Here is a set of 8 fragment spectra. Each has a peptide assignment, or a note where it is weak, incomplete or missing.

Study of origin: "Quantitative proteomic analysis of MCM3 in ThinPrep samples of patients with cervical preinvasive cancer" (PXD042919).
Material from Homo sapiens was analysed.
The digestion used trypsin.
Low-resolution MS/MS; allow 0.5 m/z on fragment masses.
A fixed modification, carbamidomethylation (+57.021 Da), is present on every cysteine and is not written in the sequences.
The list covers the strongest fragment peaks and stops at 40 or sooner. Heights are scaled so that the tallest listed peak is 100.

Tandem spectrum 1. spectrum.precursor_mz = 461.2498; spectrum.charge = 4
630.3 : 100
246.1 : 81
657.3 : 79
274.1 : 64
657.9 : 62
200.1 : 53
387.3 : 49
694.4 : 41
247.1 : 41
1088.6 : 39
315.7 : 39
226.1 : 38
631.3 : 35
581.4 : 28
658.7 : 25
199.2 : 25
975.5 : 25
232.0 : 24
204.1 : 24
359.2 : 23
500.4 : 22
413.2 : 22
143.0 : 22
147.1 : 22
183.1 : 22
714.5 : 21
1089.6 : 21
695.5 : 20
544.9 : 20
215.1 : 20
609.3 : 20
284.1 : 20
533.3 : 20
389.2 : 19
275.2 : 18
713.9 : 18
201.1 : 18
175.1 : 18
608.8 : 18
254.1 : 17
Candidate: AACLLPKLDE(me)LRDEGK
Confidence: 0.50
Other contenders: AACLLPKLD(me)ELRDEGK (prob. 0.20); AACLLPKLDELRDE(me)GK (prob. 0.10); AACLLPKLDELR(me)DEGK (prob. 0.05)
Observed mass: 1840.970 Da
Ions assigned, taking the likeliest candidate: 657.3 y(11)++, 1088.6 y(9)+, 975.5 y(8)+, 204.1 y(2)+, 359.2 y(6)++, 143.0 b(2)+, 147.1 y(1)+, 1089.6 y(9)+ isotope, 544.9 y(9)++, 713.9 y(12)++, 608.8 y(10)++

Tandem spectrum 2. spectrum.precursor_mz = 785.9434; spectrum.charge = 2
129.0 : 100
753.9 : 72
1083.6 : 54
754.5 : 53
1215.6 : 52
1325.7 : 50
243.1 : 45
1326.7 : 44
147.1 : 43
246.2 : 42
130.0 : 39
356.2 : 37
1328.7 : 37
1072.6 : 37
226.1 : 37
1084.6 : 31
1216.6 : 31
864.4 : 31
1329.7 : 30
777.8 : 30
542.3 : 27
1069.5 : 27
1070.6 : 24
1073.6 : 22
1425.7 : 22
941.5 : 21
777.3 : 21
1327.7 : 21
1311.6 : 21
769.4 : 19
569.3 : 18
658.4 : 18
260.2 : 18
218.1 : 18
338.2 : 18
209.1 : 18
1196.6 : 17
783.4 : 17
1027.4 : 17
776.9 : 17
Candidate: NKLE(me)GLEDALQKAK
Confidence: 0.15
Other contenders: NKLEGLE(me)DALQKAK (prob. 0.10); NKLEGLED(me)ALQKAK (prob. 0.10)
Observed mass: 1569.872 Da
Ions assigned, taking the likeliest candidate: 129.0 y(1)-H2O+, 1215.6 y(11)+, 243.1 b(2)+, 147.1 y(1)+, 356.2 b(3)+, 1328.7 y(12)+, 1072.6 y(10)+, 226.1 b(2)-NH3+, 1216.6 y(11)+ isotope, 1329.7 y(12)+ isotope, 1069.5 a(10)+, 1073.6 y(10)+ isotope, 1311.6 y(12)-NH3+, 569.3 y(5)-H2O+, 658.4 y(6)+, 218.1 y(2)+, 338.2 b(3)-H2O+, 776.9 parent-H2O++

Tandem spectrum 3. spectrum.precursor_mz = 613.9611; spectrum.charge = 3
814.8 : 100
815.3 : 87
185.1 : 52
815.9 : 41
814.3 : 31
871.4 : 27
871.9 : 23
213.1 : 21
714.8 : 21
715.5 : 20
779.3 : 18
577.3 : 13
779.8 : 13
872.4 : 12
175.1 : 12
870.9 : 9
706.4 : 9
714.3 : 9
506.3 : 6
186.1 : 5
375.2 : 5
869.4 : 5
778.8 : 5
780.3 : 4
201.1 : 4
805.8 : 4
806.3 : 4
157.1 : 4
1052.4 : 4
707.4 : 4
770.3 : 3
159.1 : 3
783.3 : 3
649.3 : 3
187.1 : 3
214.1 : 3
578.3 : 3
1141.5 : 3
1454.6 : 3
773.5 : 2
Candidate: VLAE(me)MREQYEAMAER
Confidence: 0.55
Other contenders: VLAEMRE(me)QYEAMAER (prob. 0.30)
Observed mass: 1838.861 Da
Ions assigned, taking the likeliest candidate: 814.8 y(13)++, 185.1 a(2)+, 871.4 y(14)++, 213.1 b(2)+, 779.3 y(12)++, 577.3 y(5)+, 175.1 y(1)+, 706.4 y(6)+, 714.3 b(6)+, 506.3 y(4)+, 375.2 y(3)+, 869.4 y(7)+, 157.1 y(1)-H2O+, 578.3 y(5)+ isotope

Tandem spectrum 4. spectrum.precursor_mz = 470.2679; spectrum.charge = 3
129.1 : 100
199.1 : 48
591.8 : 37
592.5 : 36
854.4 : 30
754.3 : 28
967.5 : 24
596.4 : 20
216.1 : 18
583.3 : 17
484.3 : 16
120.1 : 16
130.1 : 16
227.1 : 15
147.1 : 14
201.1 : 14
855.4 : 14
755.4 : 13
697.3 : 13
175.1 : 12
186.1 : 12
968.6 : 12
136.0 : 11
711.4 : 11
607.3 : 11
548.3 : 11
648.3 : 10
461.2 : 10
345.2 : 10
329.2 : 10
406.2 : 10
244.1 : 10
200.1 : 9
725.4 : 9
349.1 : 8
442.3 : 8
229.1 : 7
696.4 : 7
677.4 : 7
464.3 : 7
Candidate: IISKIE(me)NHEGVR
Confidence: 0.35
Other contenders: IISKIENHE(me)GVR (prob. 0.35)
Observed mass: 1407.782 Da
Ions assigned, taking the likeliest candidate: 199.1 a(2)+, 591.8 y(10)++, 854.4 y(7)+, 967.5 y(8)+, 484.3 y(8)++, 227.1 b(2)+, 855.4 y(7)+ isotope, 175.1 y(1)+, 968.6 y(8)+ isotope, 711.4 y(6)+, 548.3 y(9)++, 648.3 y(11)++, 442.3 b(4)+, 464.3 parent-H2O+++

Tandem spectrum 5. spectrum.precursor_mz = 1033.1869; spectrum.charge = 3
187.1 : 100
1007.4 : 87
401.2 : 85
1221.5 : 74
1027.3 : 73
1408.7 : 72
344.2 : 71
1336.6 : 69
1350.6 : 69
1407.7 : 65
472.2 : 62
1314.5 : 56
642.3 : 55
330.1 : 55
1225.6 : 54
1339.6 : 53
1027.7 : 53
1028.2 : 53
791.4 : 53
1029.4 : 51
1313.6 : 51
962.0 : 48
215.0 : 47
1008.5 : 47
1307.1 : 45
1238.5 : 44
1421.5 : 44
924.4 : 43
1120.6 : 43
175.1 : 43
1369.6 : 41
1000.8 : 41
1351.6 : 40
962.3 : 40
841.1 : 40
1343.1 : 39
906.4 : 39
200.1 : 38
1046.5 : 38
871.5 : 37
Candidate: DVDAAYMNKVE(me)LQAKADTLTDEINFLR
Confidence: 0.70
Other contenders: DVDAAYMNK(me)VELQAKADTLTDEINFLR (prob. 0.05)
Observed mass: 3096.539 Da
Ions assigned, taking the likeliest candidate: 187.1 a(2)+, 1007.4 y(8)+, 401.2 b(4)+, 1221.5 y(10)+, 1027.3 parent-H2O+++, 1336.6 y(11)+, 1407.7 y(12)+, 472.2 b(5)+, 330.1 b(3)+, 791.4 y(6)+, 1313.6 y(22)++, 962.0 y(25)+++, 215.0 b(2)+, 924.4 y(16)++, 1120.6 y(9)+, 175.1 y(1)+, 906.4 y(7)+, 1046.5 b(19)++

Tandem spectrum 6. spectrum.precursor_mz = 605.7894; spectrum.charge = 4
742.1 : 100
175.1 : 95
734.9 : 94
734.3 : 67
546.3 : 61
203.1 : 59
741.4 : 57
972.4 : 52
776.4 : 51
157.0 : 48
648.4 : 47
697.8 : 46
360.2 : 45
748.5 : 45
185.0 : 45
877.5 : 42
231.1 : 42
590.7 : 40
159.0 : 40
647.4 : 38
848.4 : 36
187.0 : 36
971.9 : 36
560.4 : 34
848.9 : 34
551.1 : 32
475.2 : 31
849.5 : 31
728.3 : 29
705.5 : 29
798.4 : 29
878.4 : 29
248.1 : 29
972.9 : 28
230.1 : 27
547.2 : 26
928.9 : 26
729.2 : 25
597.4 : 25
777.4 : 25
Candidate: TTQFSCTLGEKFE(me)ETTADGRK
Confidence: 0.55
Other contenders: TTQFSCTLGE(me)KFEETTADGRK (prob. 0.15); TTQFSCTLGEK(me)FEETTADGRK (prob. 0.10); TTQFSCTLGEKFEE(me)TTADGRK (prob. 0.05)
Observed mass: 2419.128 Da
Ions assigned, taking the likeliest candidate: 175.1 a(2)+, 546.3 y(5)+, 203.1 b(2)+, 741.4 y(13)++, 972.4 y(17)++, 648.4 y(11)++, 360.2 y(3)+, 748.5 y(7)+, 877.5 y(8)+, 647.4 y(6)+, 848.4 y(15)++, 475.2 y(4)+, 798.4 a(7)+ or y(14)++, 878.4 y(8)+ isotope, 547.2 y(5)+ isotope, 928.9 y(16)++ or b(16)-H2O++

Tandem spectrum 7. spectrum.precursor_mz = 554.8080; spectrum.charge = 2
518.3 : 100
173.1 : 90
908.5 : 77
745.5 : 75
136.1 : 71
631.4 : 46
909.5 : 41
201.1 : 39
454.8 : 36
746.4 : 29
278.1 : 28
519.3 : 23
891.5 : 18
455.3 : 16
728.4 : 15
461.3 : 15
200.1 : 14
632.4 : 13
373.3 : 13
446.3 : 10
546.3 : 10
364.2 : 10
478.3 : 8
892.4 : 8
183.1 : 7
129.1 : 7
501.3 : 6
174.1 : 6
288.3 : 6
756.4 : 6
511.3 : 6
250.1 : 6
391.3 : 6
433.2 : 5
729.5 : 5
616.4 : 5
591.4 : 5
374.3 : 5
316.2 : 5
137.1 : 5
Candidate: SLYNLGGSK(me)R
Confidence: 0.65
Other contenders: SLYNLGGSKR(me) (prob. 0.25)
Observed mass: 1107.601 Da
Ions assigned, taking the likeliest candidate: 518.3 y(5)+, 173.1 a(2)+, 908.5 y(8)+, 745.5 y(7)+, 136.1 immonium Y, 631.4 y(6)+, 909.5 y(8)+ isotope, 201.1 b(2)+, 454.8 y(8)++, 746.4 y(7)+ isotope, 519.3 y(5)+ isotope, 891.5 y(8)-NH3+, 728.4 y(7)-NH3+, 461.3 y(4)+, 632.4 y(6)+ isotope, 373.3 y(7)++, 364.2 b(3)+, 478.3 b(4)+, 892.4 y(8)-NH3+ isotope, 183.1 b(2)-H2O+, 501.3 y(5)-NH3+, 511.3 y(9)++, 729.5 y(7)-NH3+ isotope, 591.4 b(5)+, 316.2 y(6)++

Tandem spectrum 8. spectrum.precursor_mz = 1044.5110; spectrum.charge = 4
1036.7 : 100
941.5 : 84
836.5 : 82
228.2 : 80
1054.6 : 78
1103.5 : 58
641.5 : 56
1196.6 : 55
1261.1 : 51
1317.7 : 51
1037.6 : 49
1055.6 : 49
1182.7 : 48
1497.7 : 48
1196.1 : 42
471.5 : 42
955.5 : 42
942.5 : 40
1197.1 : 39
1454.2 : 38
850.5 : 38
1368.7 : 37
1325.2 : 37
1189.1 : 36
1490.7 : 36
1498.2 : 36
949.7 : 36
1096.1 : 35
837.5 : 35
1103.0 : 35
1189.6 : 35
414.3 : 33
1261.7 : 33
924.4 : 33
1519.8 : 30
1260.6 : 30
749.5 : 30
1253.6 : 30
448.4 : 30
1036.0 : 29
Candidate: VQWKVDNALQSGNSQESVTE(me)QDSKDSTYSLSSTLTLSK
Confidence: 0.15
Other contenders: VQWKVDNALQSGNSQE(me)SVTEQDSKDSTYSLSSTLTLSK (prob. 0.15)
Observed mass: 4174.015 Da
Ions assigned, taking the likeliest candidate: 1036.7 y(10)+, 941.5 b(8)+, 836.5 y(8)+, 228.2 b(2)+, 1054.6 b(9)+, 1103.5 y(20)++, 641.5 b(5)+, 1037.6 y(10)+ isotope, 1055.6 b(9)+ isotope, 1182.7 b(10)+, 1497.7 y(28)++, 1196.1 y(22)++, 471.5 b(8)++, 942.5 b(8)+ isotope, 949.7 y(9)+, 837.5 y(8)+ isotope, 414.3 b(3)+, 1260.6 y(23)++, 749.5 y(7)+, 448.4 y(4)+